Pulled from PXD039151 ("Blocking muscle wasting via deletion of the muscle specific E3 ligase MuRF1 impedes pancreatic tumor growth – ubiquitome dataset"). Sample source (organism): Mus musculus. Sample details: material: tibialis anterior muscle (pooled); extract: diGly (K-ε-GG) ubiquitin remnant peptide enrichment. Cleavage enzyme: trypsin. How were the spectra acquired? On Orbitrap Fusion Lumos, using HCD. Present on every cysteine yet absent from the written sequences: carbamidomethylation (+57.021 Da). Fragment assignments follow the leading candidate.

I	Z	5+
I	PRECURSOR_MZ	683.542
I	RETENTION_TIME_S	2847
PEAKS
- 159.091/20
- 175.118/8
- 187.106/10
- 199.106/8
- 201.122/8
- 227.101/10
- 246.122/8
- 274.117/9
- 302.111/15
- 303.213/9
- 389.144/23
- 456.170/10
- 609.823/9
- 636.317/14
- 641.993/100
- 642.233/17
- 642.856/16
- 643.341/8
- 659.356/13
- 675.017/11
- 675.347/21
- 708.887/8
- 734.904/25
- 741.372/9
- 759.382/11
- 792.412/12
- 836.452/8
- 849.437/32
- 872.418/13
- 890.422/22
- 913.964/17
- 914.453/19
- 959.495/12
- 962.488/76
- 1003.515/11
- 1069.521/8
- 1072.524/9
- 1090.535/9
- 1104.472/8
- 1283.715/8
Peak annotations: y1+ +R = 175.118, y2+ +K = 303.213, y7+ = 959.495, y10+ +PVK = 1283.715, y13++ +GGA = 734.904, y14++ +D = 792.412, y15++ +N = 849.437, y16++ +E = 913.964, y17++ +P = 962.488, y17+++ = 641.993, y18+++ +V = 675.017, y19++ +D = 1069.521, b7+ = 759.382, b8+ +M = 890.422, b9+ +L = 1003.515, b10+ +S = 1090.535, b7-H2O+ = 741.372, b8-H2O+ = 872.418, b10-H2O+ = 1072.524, a2+ = 201.122, int. PE-CO = 199.106, int. PE = 227.101, int. SW-CO = 246.122, int. SW = 274.117, int. WD = 302.111, int. SWD = 389.144, int. PEND = 456.170, Imm-W = 159.091, y18+++ isotope = 675.347
Suggested sequence: EVTKETAMLSWDVPENDGGAPVKNYHIEKR (prob. 0.99)
Mods: none
Chemical formula: C149H233N41O49S
Explained intensity: 80%
Bond coverage: 15 of 29
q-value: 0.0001
Taxon: Mus musculus
Neutral mass: 3412.674 Da